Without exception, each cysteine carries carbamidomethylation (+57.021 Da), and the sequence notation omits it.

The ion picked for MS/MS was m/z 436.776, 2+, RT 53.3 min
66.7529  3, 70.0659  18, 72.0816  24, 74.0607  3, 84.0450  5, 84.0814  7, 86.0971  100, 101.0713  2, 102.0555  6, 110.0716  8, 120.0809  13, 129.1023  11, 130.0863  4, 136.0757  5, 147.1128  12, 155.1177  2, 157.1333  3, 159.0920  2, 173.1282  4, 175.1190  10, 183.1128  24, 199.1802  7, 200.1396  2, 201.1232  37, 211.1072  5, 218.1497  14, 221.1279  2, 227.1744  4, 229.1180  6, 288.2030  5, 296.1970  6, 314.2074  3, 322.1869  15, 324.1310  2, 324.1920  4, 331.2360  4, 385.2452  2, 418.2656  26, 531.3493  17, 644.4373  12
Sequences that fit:
- EVLLSLAK 0.99
Modifications: none | Monoisotopic mass: 871.5379 Da | Cleavages seen: 6 of 7 | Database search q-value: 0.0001 | Protein match: 3-deoxy-manno-octulosonate cytidylyltransferase (kdsB, Q1DDB3) | Protein positions: 185-192 | Taxon: Myxococcus xanthus | Residues whose order the peaks leave open: E1-V2
Assignments:
66.7529  3 "n/a", 70.0659  18 "n/a", 72.0816  24 "imm. V", 74.0607  3 "n/a", 84.0450  5 "imm. E-H2O", 84.0814  7 "imm. K-NH3", 86.0971  100 "imm. L/I", 101.0713  2 "n/a", 102.0555  6 "a1+", 110.0716  8 "n/a", 120.0809  13 "n/a", 129.1023  11 "y1-H2O+", 130.0863  4 "y1-NH3+", 136.0757  5 "n/a", 147.1128  12 "y1+", 155.1177  2 "n/a", 157.1333  3 "n/a", 159.0920  2 "n/a", 173.1282  4 "n/a", 175.1190  10 "n/a", 183.1128  24 "n/a", 199.1802  7 "internal-LL-CO", 200.1396  2 "y2-H2O+", 201.1232  37 "a2+", 211.1072  5 "b2-H2O+", 218.1497  14 "y2+", 221.1279  2 "n/a", 227.1744  4 "internal-LL", 229.1180  6 "b2+", 288.2030  5 "n/a", 296.1970  6 "n/a", 314.2074  3 "a3+", 322.1869  15 "n/a", 324.1310  2 "n/a", 324.1920  4 "b3-H2O+", 331.2360  4 "y3+", 385.2452  2 "internal-LSLA", 418.2656  26 "y4+", 531.3493  17 "y5+", 644.4373  12 "y6+"

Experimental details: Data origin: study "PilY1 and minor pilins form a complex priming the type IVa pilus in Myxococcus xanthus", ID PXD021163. Sample species: Myxococcus xanthus DK 1622. Conditions of this sample: strain: DK1622 derivative. Cleaved with trypsin. Acquired on Q Exactive.